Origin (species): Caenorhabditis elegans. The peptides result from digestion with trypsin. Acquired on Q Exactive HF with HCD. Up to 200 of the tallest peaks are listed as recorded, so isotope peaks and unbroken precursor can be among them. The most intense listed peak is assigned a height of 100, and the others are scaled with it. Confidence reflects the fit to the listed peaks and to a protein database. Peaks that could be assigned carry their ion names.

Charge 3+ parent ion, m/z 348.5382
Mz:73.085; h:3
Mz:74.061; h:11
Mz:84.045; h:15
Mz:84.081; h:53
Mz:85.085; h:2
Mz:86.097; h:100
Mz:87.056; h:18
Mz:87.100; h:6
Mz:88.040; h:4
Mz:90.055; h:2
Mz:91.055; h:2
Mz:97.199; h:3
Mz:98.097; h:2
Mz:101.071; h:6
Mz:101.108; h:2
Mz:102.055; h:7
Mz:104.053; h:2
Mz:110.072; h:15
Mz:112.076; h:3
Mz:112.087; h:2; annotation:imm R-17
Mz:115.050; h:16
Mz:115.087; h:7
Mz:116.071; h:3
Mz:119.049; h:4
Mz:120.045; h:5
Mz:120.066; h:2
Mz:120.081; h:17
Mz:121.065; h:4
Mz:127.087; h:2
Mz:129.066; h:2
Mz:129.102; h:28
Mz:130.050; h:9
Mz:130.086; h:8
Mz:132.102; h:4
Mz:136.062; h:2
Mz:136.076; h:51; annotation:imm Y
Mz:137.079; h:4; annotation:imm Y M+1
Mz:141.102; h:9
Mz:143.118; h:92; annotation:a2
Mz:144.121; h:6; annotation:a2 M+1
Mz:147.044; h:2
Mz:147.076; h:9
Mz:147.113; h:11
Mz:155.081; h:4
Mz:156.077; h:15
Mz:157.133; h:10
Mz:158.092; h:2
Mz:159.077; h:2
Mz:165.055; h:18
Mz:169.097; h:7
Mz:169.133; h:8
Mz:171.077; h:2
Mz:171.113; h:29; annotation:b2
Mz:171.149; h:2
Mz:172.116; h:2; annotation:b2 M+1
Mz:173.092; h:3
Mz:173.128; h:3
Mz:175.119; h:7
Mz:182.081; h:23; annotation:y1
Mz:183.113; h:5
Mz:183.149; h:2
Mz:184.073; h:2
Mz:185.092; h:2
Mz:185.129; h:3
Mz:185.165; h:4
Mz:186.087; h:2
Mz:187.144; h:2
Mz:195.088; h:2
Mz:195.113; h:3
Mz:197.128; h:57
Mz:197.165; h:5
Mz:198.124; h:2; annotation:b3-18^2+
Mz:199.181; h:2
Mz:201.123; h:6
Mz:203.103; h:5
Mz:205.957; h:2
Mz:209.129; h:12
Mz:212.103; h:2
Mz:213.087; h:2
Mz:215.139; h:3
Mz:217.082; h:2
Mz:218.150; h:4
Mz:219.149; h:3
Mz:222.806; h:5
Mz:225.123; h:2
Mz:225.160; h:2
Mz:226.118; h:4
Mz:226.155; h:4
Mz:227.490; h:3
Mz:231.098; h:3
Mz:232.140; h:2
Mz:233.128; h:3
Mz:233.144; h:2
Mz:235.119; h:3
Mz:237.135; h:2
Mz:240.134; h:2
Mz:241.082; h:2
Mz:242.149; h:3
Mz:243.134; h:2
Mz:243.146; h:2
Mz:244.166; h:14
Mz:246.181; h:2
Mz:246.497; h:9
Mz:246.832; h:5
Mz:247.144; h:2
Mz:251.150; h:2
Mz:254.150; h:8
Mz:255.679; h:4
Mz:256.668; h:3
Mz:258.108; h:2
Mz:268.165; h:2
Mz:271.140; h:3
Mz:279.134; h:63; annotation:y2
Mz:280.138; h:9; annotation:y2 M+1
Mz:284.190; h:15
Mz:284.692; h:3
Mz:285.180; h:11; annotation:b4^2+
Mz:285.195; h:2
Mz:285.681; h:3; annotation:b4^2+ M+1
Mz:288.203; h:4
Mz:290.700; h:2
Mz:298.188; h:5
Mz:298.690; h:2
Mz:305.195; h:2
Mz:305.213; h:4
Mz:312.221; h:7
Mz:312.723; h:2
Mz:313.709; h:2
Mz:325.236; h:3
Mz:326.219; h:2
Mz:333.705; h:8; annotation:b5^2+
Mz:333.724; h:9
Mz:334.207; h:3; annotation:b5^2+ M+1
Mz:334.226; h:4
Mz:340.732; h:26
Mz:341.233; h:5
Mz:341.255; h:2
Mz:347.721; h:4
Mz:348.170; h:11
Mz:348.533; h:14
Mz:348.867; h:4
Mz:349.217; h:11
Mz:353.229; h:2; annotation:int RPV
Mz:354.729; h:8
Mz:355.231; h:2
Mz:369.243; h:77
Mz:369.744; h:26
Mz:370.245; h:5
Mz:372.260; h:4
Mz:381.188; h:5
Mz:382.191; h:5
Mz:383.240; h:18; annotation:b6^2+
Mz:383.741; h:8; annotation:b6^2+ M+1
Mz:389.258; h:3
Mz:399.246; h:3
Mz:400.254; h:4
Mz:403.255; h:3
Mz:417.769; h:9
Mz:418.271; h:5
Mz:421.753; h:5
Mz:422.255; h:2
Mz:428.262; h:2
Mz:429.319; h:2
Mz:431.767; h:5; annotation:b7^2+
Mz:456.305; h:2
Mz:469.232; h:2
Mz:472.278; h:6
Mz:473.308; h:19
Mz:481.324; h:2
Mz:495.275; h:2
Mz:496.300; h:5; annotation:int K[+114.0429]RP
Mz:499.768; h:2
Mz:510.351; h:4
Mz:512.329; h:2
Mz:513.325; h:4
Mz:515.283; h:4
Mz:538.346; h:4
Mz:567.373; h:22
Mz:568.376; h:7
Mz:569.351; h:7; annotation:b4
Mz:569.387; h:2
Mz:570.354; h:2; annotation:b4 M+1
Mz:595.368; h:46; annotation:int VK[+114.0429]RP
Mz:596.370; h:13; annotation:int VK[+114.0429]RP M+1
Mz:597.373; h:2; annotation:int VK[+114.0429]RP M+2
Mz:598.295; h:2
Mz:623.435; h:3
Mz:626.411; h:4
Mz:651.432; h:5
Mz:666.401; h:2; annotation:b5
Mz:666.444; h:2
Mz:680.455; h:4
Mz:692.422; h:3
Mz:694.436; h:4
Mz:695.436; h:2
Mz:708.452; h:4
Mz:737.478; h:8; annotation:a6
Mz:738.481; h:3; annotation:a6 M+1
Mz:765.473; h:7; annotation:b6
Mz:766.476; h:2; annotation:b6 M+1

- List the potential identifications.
  #1 AVK[+114.0429]RPVPY (confidence 95%)